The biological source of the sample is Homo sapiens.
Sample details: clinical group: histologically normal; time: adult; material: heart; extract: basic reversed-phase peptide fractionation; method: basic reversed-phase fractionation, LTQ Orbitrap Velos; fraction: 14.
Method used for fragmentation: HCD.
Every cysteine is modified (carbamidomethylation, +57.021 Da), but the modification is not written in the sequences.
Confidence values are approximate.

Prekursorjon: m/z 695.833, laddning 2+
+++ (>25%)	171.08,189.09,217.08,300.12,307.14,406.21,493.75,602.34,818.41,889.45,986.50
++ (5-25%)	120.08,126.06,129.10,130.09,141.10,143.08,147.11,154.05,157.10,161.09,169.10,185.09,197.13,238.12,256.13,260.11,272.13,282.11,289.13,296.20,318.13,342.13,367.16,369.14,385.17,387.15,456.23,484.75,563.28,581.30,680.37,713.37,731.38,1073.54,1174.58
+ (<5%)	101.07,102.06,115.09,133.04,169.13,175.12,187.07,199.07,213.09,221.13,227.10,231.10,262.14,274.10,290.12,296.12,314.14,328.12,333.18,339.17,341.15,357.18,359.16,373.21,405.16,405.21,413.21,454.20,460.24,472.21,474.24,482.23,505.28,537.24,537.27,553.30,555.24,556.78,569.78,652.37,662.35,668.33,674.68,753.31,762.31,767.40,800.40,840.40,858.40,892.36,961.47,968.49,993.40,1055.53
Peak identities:
  147.11 y1 +K
  307.14 y2 +C
  406.21 y3 +V
  505.28 y4 +V
  602.34 y5 +P
  731.38 y6 +E
  818.41 y7 +S
  889.45 y8 +A
  986.50 y9 +P
  493.75 y9++
  1073.54 y10 +S
  537.27 y10++
  1174.58 y11 +T
  217.08 b2 +SE
  318.13 b3 +T
  405.16 b4 +S
  129.10 y1-H2O
  130.09 y1-NH3
  289.13 y2-H2O
  290.12 y2-NH3
  713.37 y6-H2O
  800.40 y7-H2O
  968.49 y9-H2O
  484.75 y9-H2O++
  1055.53 y10-H2O
  199.07 b2-H2O
  300.12 b3-H2O
  387.15 b4-H2O
  555.24 b6-H2O
  189.09 a2
  141.10 internal PA-CO
  157.10 internal SP-CO
  169.10 internal PA
  169.13 internal PV-CO
  185.09 internal SP
  197.13 internal PV
  213.09 internal ET-H2O
  227.10 internal EP
  231.10 internal ET
  238.12 internal SPA-H2O
  256.13 internal SPA
  260.11 internal VC
  296.12 internal SEP-H2O
  296.20 internal PVV
  314.14 internal SEP
  357.18 internal TSPA
  385.17 internal PASE
  413.21 internal SEPV
  456.23 internal PVVC
  482.23 internal PASEP
  581.30 internal PASEPV
  102.06 imm. E
  133.04 imm. C(cam)
Best match: SETSPASEPVVCK, almost certain, 99%
Modified residues: only the fixed ones
Chemical formula: C57H95N15O23S
Theoretical neutral mass: 1389.6446 Da
Explained intensity: 78%
Cleavages seen: 11 of 12
Organism: Homo sapiens